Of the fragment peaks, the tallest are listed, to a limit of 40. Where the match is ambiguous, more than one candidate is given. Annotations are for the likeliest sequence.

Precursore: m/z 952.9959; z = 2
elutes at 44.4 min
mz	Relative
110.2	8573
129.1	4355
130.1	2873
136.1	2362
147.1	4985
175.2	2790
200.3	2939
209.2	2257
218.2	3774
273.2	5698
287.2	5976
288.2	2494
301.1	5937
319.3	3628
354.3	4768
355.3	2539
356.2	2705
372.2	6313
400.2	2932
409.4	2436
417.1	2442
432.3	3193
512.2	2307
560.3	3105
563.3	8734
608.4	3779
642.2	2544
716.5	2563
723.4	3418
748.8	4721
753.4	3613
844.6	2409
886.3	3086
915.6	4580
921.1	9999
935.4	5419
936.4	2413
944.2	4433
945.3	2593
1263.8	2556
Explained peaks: [(147.1, "y1 +K"), (218.2, "y2 +A"), (319.3, "y3 +T"), (432.3, "y4 +L"), (560.3, "y5 +Q"), (716.5, "y7 +GV"), (844.6, "y8 +Q"), (915.6, "y9 +A"), (1263.8, "y11 +YK[Carbamidomethyl]"), (753.4, "y14(2+) +NGA"), (287.2, "b3 +GDN"), (400.2, "b4 +I"), (642.2, "b7 +NGA"), (129.1, "y1-H2O"), (200.3, "y2-H2O"), (372.2, "a4"), (944.2, "precursor-H2O(2+)"), (136.1, "imm Y")]
Peptide: GDNINGAYK[Carbamidomethyl]AQGVQLTAK
Certainty: 75%
Could also be: something unlisted 25%
Measured neutral mass: 1903.977 Da

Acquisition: Sample conditions: organism: Salmonella enterica serovar Typhimurium; material: cells; medium: M9CA medium with glucose. Digestion: trypsin. Source instrument: Orbitrap Fusion Lumos. The fragment scans are low resolution (about ±0.5 m/z).